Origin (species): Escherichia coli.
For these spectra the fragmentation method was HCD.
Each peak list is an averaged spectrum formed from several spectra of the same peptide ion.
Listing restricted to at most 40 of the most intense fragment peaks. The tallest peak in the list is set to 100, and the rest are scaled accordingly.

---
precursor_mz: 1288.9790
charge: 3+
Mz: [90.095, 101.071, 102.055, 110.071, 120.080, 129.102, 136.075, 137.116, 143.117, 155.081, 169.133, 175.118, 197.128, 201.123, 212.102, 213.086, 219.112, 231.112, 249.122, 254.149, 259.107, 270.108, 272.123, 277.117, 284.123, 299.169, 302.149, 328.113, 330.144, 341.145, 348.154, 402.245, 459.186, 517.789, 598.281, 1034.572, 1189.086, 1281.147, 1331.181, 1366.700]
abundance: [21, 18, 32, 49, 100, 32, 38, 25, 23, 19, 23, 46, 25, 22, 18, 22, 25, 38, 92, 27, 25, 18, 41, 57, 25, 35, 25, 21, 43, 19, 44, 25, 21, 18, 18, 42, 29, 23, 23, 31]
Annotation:
* 102.055 = a(1)
* 110.071 = imm(H)
* 120.080 = imm(F)
* 136.075 = imm(Y)
* 175.118 = y(1)
* 201.123 = internal SL
* 219.112 = internal FA
* 249.122 = a(2)
* 259.107 = b(2)-18
* 272.123 = internal AEA
* 277.117 = b(2)
* 330.144 = b(3)-18
* 348.154 = b(3)
* 402.245 = y(3)
* 459.186 = b(4)-18
* 517.789 = y(8)^2+
* 1034.572 = y(8)
* 1189.086 = y(22)^2+
* 1281.147 = y(24)^2+
Best match: EFAEATGIDSLAVAIGTAHGMYASAPALDFSRLENIR
Match probability: 60%